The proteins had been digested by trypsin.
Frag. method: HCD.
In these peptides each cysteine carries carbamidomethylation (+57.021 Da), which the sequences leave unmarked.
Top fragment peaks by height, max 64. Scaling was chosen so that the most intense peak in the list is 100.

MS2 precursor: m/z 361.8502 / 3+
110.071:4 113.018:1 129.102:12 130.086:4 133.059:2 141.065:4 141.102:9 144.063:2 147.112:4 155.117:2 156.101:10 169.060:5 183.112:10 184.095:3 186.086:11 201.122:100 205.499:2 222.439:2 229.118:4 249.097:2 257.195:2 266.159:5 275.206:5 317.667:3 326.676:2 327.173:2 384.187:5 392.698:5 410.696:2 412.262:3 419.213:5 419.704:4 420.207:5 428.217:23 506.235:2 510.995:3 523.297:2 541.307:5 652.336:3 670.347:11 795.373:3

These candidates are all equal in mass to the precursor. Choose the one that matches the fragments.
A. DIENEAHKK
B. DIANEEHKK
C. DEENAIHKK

Which one? B, DIANEEHKK.

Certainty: 99%
Fragment annotation: 147.112 y1; 275.206 y2; 412.262 y3; 541.307 y4; 670.347 y5; 392.698 y6++; 428.217 y7++; 229.118 b2; 129.102 y1-H2O; 130.086 y1-NH3; 257.195 y2-H2O; 523.297 y4-H2O; 652.336 y5-H2O; 326.676 y5-H2O++; 384.187 y6-NH3++; 419.213 y7-H2O++; 419.704 y7-NH3++; 201.122 a2; 186.086 int(AN); 266.159 int(HK); 110.071 immonium H